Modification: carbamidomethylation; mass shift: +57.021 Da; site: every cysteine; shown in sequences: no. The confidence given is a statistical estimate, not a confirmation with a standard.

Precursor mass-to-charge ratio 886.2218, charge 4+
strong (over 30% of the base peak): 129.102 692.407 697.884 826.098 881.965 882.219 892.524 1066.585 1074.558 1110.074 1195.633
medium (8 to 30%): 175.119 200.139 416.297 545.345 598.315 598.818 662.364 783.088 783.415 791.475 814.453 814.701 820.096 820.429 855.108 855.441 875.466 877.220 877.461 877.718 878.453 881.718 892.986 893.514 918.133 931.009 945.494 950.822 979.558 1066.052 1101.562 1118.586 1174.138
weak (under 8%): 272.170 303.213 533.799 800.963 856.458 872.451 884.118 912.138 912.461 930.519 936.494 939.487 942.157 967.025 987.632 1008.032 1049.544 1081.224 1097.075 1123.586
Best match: (ac)-MDVFLMIRRHKTTIFTDAKESSTVFELKR (confidence 90%)
Mods: acetylation on the N-terminus
Formula: C158H257N43O45S2
Theoretical neutral mass: 3540.8585 Da
Mass error: -0.1 ppm
Matched intensity: 69%
Bonds covered: 13 of 28
From protein: Elongin-B (ELOB, Q15370)
Species: Homo sapiens
Interpreted peaks: 175.12 is y(1), 303.21 is y(2), 416.30 is y(3), 545.35 is y(4), 692.41 is y(5), 791.48 is y(6), 892.52 is y(7), 979.56 is y(8), 1066.59 is y(9), 533.80 is y(9)^2+, 1195.63 is y(10), 598.32 is y(10)^2+, 662.36 is y(11)^2+, 697.88 is y(12)^2+, 892.99 is b(14)^2+, 1074.56 is b(17)^2+, 1110.07 is b(18)^2+, 783.09 is b(19)^3+, 826.10 is b(20)^3+, 855.11 is b(21)^3+, 884.12 is b(22)^3+, 950.82 is b(24)^3+, 200.14 is y(3)-NH3^2+, 1008.03 is b(16)-H2O^2+, 1066.05 is b(17)-NH3^2+, 1101.56 is b(18)-NH3^2+, 881.72 is prec-H2O^4+, 881.97 is prec-NH3^4+, 598.82 is y(10)^2+ isotope, 855.44 is b(21)^3+ isotope, 882.22 is prec-NH3^4+ isotope

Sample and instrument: The sample comes from Homo sapiens. Proteolysis was carried out with trypsin. How were the ions fragmented? By HCD.